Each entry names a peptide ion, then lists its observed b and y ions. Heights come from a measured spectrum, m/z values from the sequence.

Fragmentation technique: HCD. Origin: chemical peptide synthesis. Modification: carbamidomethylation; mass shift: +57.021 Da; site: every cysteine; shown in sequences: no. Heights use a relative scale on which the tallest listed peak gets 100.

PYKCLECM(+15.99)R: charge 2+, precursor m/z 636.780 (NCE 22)
<peaks>
mz: 175.119 | intensity: 5 | ion: y1
mz: 261.123 | intensity: 30 | ion: b2
mz: 389.218 | intensity: 32 | ion: b3
mz: 482.185 | intensity: 26 | ion: y3
mz: 506.722 | intensity: 100 | ion: y7^2
mz: 549.249 | intensity: 15 | ion: b4
mz: 588.254 | intensity: 40 | ion: y8^2
mz: 611.228 | intensity: 20 | ion: y4
mz: 662.333 | intensity: 17 | ion: b5
mz: 724.312 | intensity: 21 | ion: y5
mz: 791.376 | intensity: 22 | ion: b6
mz: 884.342 | intensity: 68 | ion: y6
mz: 1012.437 | intensity: 29 | ion: y7
</peaks>

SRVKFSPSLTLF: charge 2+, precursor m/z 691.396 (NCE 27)
<peaks>
mz: 166.086 | intensity: 12 | ion: y1
mz: 244.140 | intensity: 5 | ion: b2
mz: 279.170 | intensity: 26 | ion: y2
mz: 343.209 | intensity: 4 | ion: b3
mz: 380.218 | intensity: 5 | ion: y3
mz: 401.732 | intensity: 1 | ion: b7^2
mz: 445.248 | intensity: 7 | ion: b8^2
mz: 471.304 | intensity: 8 | ion: b4
mz: 501.790 | intensity: 30 | ion: b9^2
mz: 552.314 | intensity: 99 | ion: b10^2
mz: 608.856 | intensity: 100 | ion: b11^2
mz: 618.372 | intensity: 16 | ion: b5
mz: 677.387 | intensity: 11 | ion: y6
mz: 705.404 | intensity: 19 | ion: b6
mz: 764.419 | intensity: 4 | ion: y7
mz: 802.457 | intensity: 2 | ion: b7
mz: 889.489 | intensity: 9 | ion: b8
mz: 1002.573 | intensity: 30 | ion: b9
mz: 1103.621 | intensity: 24 | ion: b10
mz: 1138.651 | intensity: 2 | ion: y10
mz: 1216.705 | intensity: 3 | ion: b11
</peaks>

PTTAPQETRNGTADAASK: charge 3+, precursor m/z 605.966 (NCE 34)
<peaks>
mz: 147.113 | intensity: 13 | ion: y1
mz: 199.108 | intensity: 19 | ion: b2
mz: 234.145 | intensity: 27 | ion: y2
mz: 300.155 | intensity: 8 | ion: b3
mz: 305.182 | intensity: 7 | ion: y3
mz: 371.193 | intensity: 6 | ion: b4
mz: 376.219 | intensity: 19 | ion: y4
mz: 491.246 | intensity: 4 | ion: y5
mz: 495.752 | intensity: 1 | ion: y10^2
mz: 546.276 | intensity: 6 | ion: y11^2
mz: 562.283 | intensity: 4 | ion: y6
mz: 610.797 | intensity: 3 | ion: y12^2
mz: 663.326 | intensity: 1 | ion: b13^2
mz: 663.331 | intensity: 1 | ion: y7
mz: 674.826 | intensity: 5 | ion: y13^2
mz: 720.352 | intensity: 2 | ion: y8
mz: 720.839 | intensity: 3 | ion: b14^2
mz: 723.353 | intensity: 100 | ion: y14^2
mz: 725.346 | intensity: 2 | ion: b7
mz: 756.358 | intensity: 1 | ion: b15^2
mz: 758.871 | intensity: 29 | ion: y15^2
mz: 791.876 | intensity: 2 | ion: b16^2
mz: 809.395 | intensity: 51 | ion: y16^2
mz: 834.395 | intensity: 4 | ion: y9
mz: 859.919 | intensity: 41 | ion: y17^2
mz: 1091.544 | intensity: 3 | ion: y11
mz: 1220.587 | intensity: 3 | ion: y12
mz: 1348.645 | intensity: 1 | ion: y13
mz: 1445.698 | intensity: 4 | ion: y14
</peaks>

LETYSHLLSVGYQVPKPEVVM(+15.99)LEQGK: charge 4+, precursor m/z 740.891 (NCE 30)
<peaks>
mz: 147.113 | intensity: 11 | ion: y1
mz: 204.134 | intensity: 21 | ion: y2
mz: 243.134 | intensity: 100 | ion: b2
mz: 332.193 | intensity: 27 | ion: y3
mz: 344.182 | intensity: 8 | ion: b3
mz: 361.181 | intensity: 2 | ion: y6^2
mz: 366.172 | intensity: 8 | ion: b6^2
mz: 410.715 | intensity: 6 | ion: y7^2
mz: 422.714 | intensity: 6 | ion: b7^2
mz: 425.232 | intensity: 4 | ion: y11^3
mz: 461.235 | intensity: 25 | ion: y4
mz: 479.256 | intensity: 7 | ion: b8^2
mz: 522.772 | intensity: 3 | ion: b9^2
mz: 573.297 | intensity: 43 | ion: y10^2
mz: 574.320 | intensity: 44 | ion: y5
mz: 600.817 | intensity: 9 | ion: b11^2
mz: 637.345 | intensity: 18 | ion: y11^2
mz: 638.344 | intensity: 2 | ion: b17^3
mz: 682.348 | intensity: 3 | ion: b12^2
mz: 685.871 | intensity: 91 | ion: y12^2
mz: 721.355 | intensity: 37 | ion: y6
mz: 731.336 | intensity: 23 | ion: b6
mz: 735.405 | intensity: 45 | ion: y13^2
mz: 746.378 | intensity: 3 | ion: b13^2
mz: 747.404 | intensity: 3 | ion: b20^3
mz: 789.763 | intensity: 3 | ion: y21^3
mz: 799.435 | intensity: 26 | ion: y14^2
mz: 818.774 | intensity: 8 | ion: y22^3
mz: 820.423 | intensity: 18 | ion: y7
mz: 844.420 | intensity: 37 | ion: b7
mz: 880.966 | intensity: 14 | ion: y15^2
mz: 906.811 | intensity: 52 | ion: y24^3
mz: 909.477 | intensity: 56 | ion: y16^2
mz: 919.492 | intensity: 11 | ion: y8
mz: 949.825 | intensity: 16 | ion: y25^3
mz: 957.504 | intensity: 32 | ion: b8
mz: 959.011 | intensity: 11 | ion: y17^2
mz: 1002.527 | intensity: 38 | ion: y18^2
mz: 1021.533 | intensity: 4 | ion: b18^2
mz: 1044.536 | intensity: 26 | ion: b9
mz: 1059.069 | intensity: 22 | ion: y19^2
mz: 1115.611 | intensity: 13 | ion: y20^2
mz: 1143.604 | intensity: 10 | ion: b10
mz: 1145.587 | intensity: 79 | ion: y10
mz: 1200.626 | intensity: 28 | ion: b11
mz: 1227.657 | intensity: 3 | ion: y22^2
mz: 1363.689 | intensity: 8 | ion: b12
mz: 1370.735 | intensity: 44 | ion: y12
mz: 1590.816 | intensity: 7 | ion: b14
</peaks>

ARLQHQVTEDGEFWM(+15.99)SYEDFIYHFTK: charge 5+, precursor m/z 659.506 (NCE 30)
<peaks>
mz: 147.113 | intensity: 6 | ion: y1
mz: 248.160 | intensity: 6 | ion: y2
mz: 348.179 | intensity: 1 | ion: y5^2
mz: 367.706 | intensity: 18 | ion: b6^2
mz: 395.229 | intensity: 11 | ion: y3
mz: 417.241 | intensity: 11 | ion: b7^2
mz: 467.764 | intensity: 7 | ion: b8^2
mz: 469.288 | intensity: 7 | ion: b4
mz: 478.255 | intensity: 2 | ion: y7^2
mz: 532.286 | intensity: 23 | ion: b9^2
mz: 532.288 | intensity: 23 | ion: y4
mz: 535.769 | intensity: 2 | ion: y8^2
mz: 589.799 | intensity: 19 | ion: b10^2
mz: 594.933 | intensity: 2 | ion: y13^3
mz: 600.290 | intensity: 6 | ion: y9^2
mz: 606.347 | intensity: 13 | ion: b5
mz: 618.310 | intensity: 33 | ion: b11^2
mz: 681.822 | intensity: 6 | ion: y10^2
mz: 682.831 | intensity: 100 | ion: b12^2
mz: 695.351 | intensity: 25 | ion: y5
mz: 725.338 | intensity: 23 | ion: y11^2
mz: 734.406 | intensity: 9 | ion: b6
mz: 756.365 | intensity: 37 | ion: b13^2
mz: 798.856 | intensity: 15 | ion: y12^2
mz: 808.435 | intensity: 10 | ion: y6
mz: 833.474 | intensity: 12 | ion: b7
mz: 849.405 | intensity: 7 | ion: b14^2
mz: 891.895 | intensity: 2 | ion: y13^2
mz: 934.522 | intensity: 2 | ion: b8
mz: 955.504 | intensity: 8 | ion: y7
mz: 1070.531 | intensity: 10 | ion: y8
mz: 1199.573 | intensity: 10 | ion: y9
mz: 1364.655 | intensity: 4 | ion: b12
mz: 1449.668 | intensity: 2 | ion: y11
</peaks>

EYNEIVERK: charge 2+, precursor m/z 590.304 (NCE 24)
<peaks>
mz: 147.113 | intensity: 26 | ion: y1
mz: 293.113 | intensity: 39 | ion: b2
mz: 303.214 | intensity: 47 | ion: y2
mz: 407.156 | intensity: 21 | ion: b3
mz: 432.257 | intensity: 43 | ion: y3
mz: 444.251 | intensity: 100 | ion: y7^2
mz: 525.783 | intensity: 52 | ion: y8^2
mz: 531.325 | intensity: 99 | ion: y4
mz: 536.199 | intensity: 42 | ion: b4
mz: 644.409 | intensity: 77 | ion: y5
mz: 649.283 | intensity: 24 | ion: b5
mz: 773.452 | intensity: 54 | ion: y6
mz: 887.495 | intensity: 94 | ion: y7
mz: 1033.495 | intensity: 24 | ion: b8
</peaks>

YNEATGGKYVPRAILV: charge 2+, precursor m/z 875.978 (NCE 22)
<peaks>
mz: 278.114 | intensity: 11 | ion: b2
mz: 407.156 | intensity: 16 | ion: b3
mz: 478.193 | intensity: 12 | ion: b4
mz: 579.241 | intensity: 10 | ion: b5
mz: 636.262 | intensity: 5 | ion: b6
mz: 637.385 | intensity: 11 | ion: y12^2
mz: 668.445 | intensity: 94 | ion: y6
mz: 668.836 | intensity: 8 | ion: b12^2
mz: 672.904 | intensity: 39 | ion: y13^2
mz: 704.354 | intensity: 9 | ion: b13^2
mz: 737.425 | intensity: 29 | ion: y14^2
mz: 760.896 | intensity: 76 | ion: b14^2
mz: 767.514 | intensity: 27 | ion: y7
mz: 794.446 | intensity: 14 | ion: y15^2
mz: 817.438 | intensity: 100 | ion: b15^2
mz: 821.379 | intensity: 22 | ion: b8
mz: 930.577 | intensity: 48 | ion: y8
mz: 984.442 | intensity: 19 | ion: b9
mz: 1058.672 | intensity: 7 | ion: y9
mz: 1083.510 | intensity: 49 | ion: b10
mz: 1115.693 | intensity: 7 | ion: y10
mz: 1172.715 | intensity: 25 | ion: y11
mz: 1273.763 | intensity: 21 | ion: y12
mz: 1344.800 | intensity: 4 | ion: y13
</peaks>

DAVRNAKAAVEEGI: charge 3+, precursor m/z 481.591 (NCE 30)
<peaks>
mz: 132.102 | intensity: 100 | ion: y1
mz: 187.071 | intensity: 21 | ion: b2
mz: 189.123 | intensity: 96 | ion: y2
mz: 286.140 | intensity: 6 | ion: b3
mz: 413.730 | intensity: 7 | ion: b8^2
mz: 442.241 | intensity: 9 | ion: b4
mz: 449.249 | intensity: 25 | ion: b9^2
mz: 498.783 | intensity: 25 | ion: b10^2
mz: 563.304 | intensity: 32 | ion: b11^2
mz: 627.321 | intensity: 46 | ion: b6
mz: 627.826 | intensity: 12 | ion: b12^2
mz: 656.336 | intensity: 36 | ion: b13^2
mz: 755.416 | intensity: 11 | ion: b7
mz: 826.453 | intensity: 9 | ion: b8
mz: 897.490 | intensity: 8 | ion: b9
</peaks>

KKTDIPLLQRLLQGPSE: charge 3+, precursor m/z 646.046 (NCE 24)
<peaks>
mz: 129.102 | intensity: 8 | ion: b2^2
mz: 148.060 | intensity: 28 | ion: y1
mz: 235.092 | intensity: 5 | ion: y2
mz: 332.145 | intensity: 18 | ion: y3
mz: 342.208 | intensity: 3 | ion: b6^2
mz: 389.167 | intensity: 52 | ion: y4
mz: 398.750 | intensity: 5 | ion: b7^2
mz: 455.292 | intensity: 7 | ion: b8^2
mz: 473.272 | intensity: 1 | ion: b4
mz: 514.280 | intensity: 1 | ion: y9^2
mz: 517.225 | intensity: 13 | ion: y5
mz: 519.321 | intensity: 3 | ion: b9^2
mz: 570.822 | intensity: 1 | ion: y10^2
mz: 586.356 | intensity: 5 | ion: b5
mz: 597.372 | intensity: 11 | ion: b10^2
mz: 630.309 | intensity: 5 | ion: y6
mz: 653.914 | intensity: 12 | ion: b11^2
mz: 675.891 | intensity: 3 | ion: y12^2
mz: 710.456 | intensity: 53 | ion: b12^2
mz: 743.393 | intensity: 3 | ion: y7
mz: 774.485 | intensity: 100 | ion: b13^2
mz: 796.493 | intensity: 3 | ion: b7
mz: 802.996 | intensity: 44 | ion: b14^2
mz: 840.470 | intensity: 3 | ion: y15^2
mz: 895.038 | intensity: 13 | ion: b16^2
mz: 899.495 | intensity: 4 | ion: y8
mz: 904.517 | intensity: 5 | ion: y16^2
mz: 909.577 | intensity: 2 | ion: b8
mz: 1027.553 | intensity: 3 | ion: y9
mz: 1140.637 | intensity: 1 | ion: y10
</peaks>

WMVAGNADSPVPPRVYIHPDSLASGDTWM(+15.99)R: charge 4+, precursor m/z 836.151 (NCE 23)
<peaks>
mz: 175.119 | intensity: 12 | ion: y1
mz: 318.127 | intensity: 100 | ion: b2
mz: 417.195 | intensity: 32 | ion: b3
mz: 488.233 | intensity: 12 | ion: b4
mz: 609.281 | intensity: 13 | ion: y4
mz: 676.301 | intensity: 29 | ion: y12^2
mz: 738.697 | intensity: 12 | ion: y19^3
mz: 804.071 | intensity: 7 | ion: y21^3
mz: 825.414 | intensity: 8 | ion: b23^3
mz: 833.081 | intensity: 25 | ion: y22^3
mz: 868.362 | intensity: 10 | ion: y7
mz: 871.424 | intensity: 11 | ion: y23^3
mz: 895.103 | intensity: 13 | ion: y24^3
mz: 933.117 | intensity: 11 | ion: y25^3
mz: 939.399 | intensity: 12 | ion: y8
mz: 945.457 | intensity: 7 | ion: b27^3
mz: 952.124 | intensity: 49 | ion: y26^3
mz: 975.803 | intensity: 86 | ion: y27^3
mz: 996.001 | intensity: 8 | ion: b18^2
mz: 1008.826 | intensity: 89 | ion: y28^3
mz: 1010.489 | intensity: 19 | ion: y17^2
mz: 1052.483 | intensity: 32 | ion: y9
mz: 1052.506 | intensity: 32 | ion: y29^3
mz: 1107.542 | intensity: 8 | ion: y19^2
mz: 1139.515 | intensity: 11 | ion: y10
mz: 1205.602 | intensity: 7 | ion: y21^2
mz: 1351.595 | intensity: 25 | ion: y12
</peaks>

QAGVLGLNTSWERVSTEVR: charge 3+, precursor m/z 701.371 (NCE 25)
<peaks>
mz: 175.119 | intensity: 3 | ion: y1
mz: 200.103 | intensity: 8 | ion: b2
mz: 257.124 | intensity: 3 | ion: b3
mz: 274.187 | intensity: 7 | ion: y2
mz: 356.193 | intensity: 7 | ion: b4
mz: 423.743 | intensity: 1 | ion: y7^2
mz: 469.277 | intensity: 3 | ion: b5
mz: 488.265 | intensity: 2 | ion: y8^2
mz: 581.304 | intensity: 1 | ion: y9^2
mz: 624.820 | intensity: 4 | ion: y10^2
mz: 675.344 | intensity: 5 | ion: y11^2
mz: 732.365 | intensity: 18 | ion: y12^2
mz: 788.908 | intensity: 13 | ion: y13^2
mz: 817.418 | intensity: 100 | ion: y14^2
mz: 873.960 | intensity: 83 | ion: y15^2
mz: 923.495 | intensity: 6 | ion: y16^2
mz: 952.005 | intensity: 39 | ion: y17^2
mz: 975.522 | intensity: 2 | ion: y8
mz: 987.524 | intensity: 8 | ion: y18^2
</peaks>

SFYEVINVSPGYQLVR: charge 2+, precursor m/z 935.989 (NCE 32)
<peaks>
mz: 175.119 | intensity: 19 | ion: y1
mz: 235.108 | intensity: 13 | ion: b2
mz: 274.187 | intensity: 5 | ion: y2
mz: 398.171 | intensity: 18 | ion: b3
mz: 527.214 | intensity: 21 | ion: b4
mz: 626.282 | intensity: 13 | ion: b5
mz: 739.366 | intensity: 6 | ion: b6
mz: 832.468 | intensity: 100 | ion: y7
mz: 919.500 | intensity: 79 | ion: y8
mz: 952.477 | intensity: 7 | ion: b8
mz: 1018.568 | intensity: 17 | ion: y9
mz: 1132.611 | intensity: 59 | ion: y10
mz: 1245.695 | intensity: 47 | ion: y11
mz: 1344.763 | intensity: 19 | ion: y12
mz: 1473.806 | intensity: 8 | ion: y13
mz: 1636.869 | intensity: 5 | ion: y14
</peaks>

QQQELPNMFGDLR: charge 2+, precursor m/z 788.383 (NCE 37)
<peaks>
mz: 175.119 | intensity: 14 | ion: y1
mz: 257.124 | intensity: 12 | ion: b2
mz: 288.203 | intensity: 78 | ion: y2
mz: 385.183 | intensity: 2 | ion: b3
mz: 403.230 | intensity: 1 | ion: y3
mz: 460.251 | intensity: 6 | ion: y4
mz: 475.232 | intensity: 2 | ion: y8^2
mz: 514.226 | intensity: 2 | ion: b4
mz: 607.320 | intensity: 9 | ion: y5
mz: 738.360 | intensity: 6 | ion: y6
mz: 852.403 | intensity: 8 | ion: y7
mz: 949.456 | intensity: 100 | ion: y8
mz: 1062.540 | intensity: 18 | ion: y9
mz: 1191.583 | intensity: 11 | ion: y10
mz: 1319.641 | intensity: 11 | ion: y11
</peaks>